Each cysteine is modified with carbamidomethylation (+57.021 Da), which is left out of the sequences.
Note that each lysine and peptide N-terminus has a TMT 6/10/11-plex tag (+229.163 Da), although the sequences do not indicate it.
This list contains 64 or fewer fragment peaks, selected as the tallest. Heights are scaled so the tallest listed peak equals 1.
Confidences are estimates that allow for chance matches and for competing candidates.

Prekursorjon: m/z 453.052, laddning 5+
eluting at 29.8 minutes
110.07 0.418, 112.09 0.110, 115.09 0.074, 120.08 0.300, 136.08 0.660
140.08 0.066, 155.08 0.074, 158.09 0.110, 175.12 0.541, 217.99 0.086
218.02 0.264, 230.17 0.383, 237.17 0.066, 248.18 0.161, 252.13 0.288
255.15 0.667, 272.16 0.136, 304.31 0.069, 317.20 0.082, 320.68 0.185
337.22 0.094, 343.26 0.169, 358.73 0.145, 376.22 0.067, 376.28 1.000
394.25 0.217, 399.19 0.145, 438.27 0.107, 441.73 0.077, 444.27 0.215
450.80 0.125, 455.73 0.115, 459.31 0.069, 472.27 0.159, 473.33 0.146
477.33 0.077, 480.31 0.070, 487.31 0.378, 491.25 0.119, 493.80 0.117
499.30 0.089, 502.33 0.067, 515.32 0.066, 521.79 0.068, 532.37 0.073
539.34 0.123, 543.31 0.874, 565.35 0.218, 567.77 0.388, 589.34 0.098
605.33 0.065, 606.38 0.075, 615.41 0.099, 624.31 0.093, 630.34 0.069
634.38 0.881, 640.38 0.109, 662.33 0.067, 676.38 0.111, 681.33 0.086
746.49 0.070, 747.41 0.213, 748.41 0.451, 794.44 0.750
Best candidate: YRDPEEDLNLASRPK
Confidence: confident
Modifications: only the fixed ones
Elemental formula: C93[13C]8H163N25[15N]2O31
Bonds covered: 7 of 14
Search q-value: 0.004
Protein's organism: Rattus norvegicus
Observed mass: 2260.224 Da
Order taken from the database: Y1-D7, S12-R13
Peaks accounted for:
ion	m/z
y1	376.28
y2	473.33
y2++	237.17
y4++	358.73
y5++	394.25
y6++	450.80
b7++	567.77
b8++	624.31
b9++	681.33
y7-NH3++	499.30
int. LAS	272.16
imm(R-NH3)	112.09
imm(Y)	136.08
intact tag	230.17

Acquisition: The sample under study is from Rattus norvegicus. The sample: material: adenohypophysis; multiplexed conditions: negative control and GnRH (gonadorelin) treated. The protease here was trypsin. Acquisition details: instrument Q Exactive HF, fragmentation HCD.